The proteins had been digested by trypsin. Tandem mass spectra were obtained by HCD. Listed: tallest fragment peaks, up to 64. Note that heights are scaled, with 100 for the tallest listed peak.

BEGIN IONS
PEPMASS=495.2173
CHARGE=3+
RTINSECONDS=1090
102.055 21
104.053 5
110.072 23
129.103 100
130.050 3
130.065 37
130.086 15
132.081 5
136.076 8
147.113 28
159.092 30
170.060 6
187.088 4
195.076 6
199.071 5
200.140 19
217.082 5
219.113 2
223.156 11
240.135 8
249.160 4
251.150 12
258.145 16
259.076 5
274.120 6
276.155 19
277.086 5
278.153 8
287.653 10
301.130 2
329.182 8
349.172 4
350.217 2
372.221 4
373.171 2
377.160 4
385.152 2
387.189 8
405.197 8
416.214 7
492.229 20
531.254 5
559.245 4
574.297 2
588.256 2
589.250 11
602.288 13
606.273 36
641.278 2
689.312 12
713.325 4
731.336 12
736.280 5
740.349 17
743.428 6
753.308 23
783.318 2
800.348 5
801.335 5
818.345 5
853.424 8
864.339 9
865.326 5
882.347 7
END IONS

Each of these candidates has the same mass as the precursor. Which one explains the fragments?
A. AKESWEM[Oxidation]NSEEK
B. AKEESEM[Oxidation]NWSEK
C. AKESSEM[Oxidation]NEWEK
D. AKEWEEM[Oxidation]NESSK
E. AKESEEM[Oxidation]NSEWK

Candidate A: AKESWEM[Oxidation]NSEEK.

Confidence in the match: very strong
Peak labels: imm. E = 102.055, imm. M = 104.053, y1-H2O+ = 129.103, y1-NH3+ = 130.086, y1+ = 147.113, imm. W = 159.092, ES-H2O internal = 199.071, b2+ = 200.140, ES internal = 217.082, y2-H2O+ = 258.145, EM[Oxidation]-H2O internal = 259.076, SW internal = 274.120, y2+ = 276.155, EM[Oxidation] internal = 277.086, b3+ = 329.182, y6++ = 377.160, y3-H2O+ = 387.189, y3+ = 405.197, b4+ = 416.214, y4+ = 492.229, KESW internal = 531.254, a5+ = 574.297, y5-H2O+ = 588.256, y5-NH3+ = 589.250, b5+ = 602.288, y5+ = 606.273, y6-CH4SO+ = 689.312, b6-H2O+ = 713.325, b6+ = 731.336, y6-NH3+ = 736.280, y6+ = 753.308, y7-H2O+ = 864.339, y7-NH3+ = 865.326, y7+ = 882.347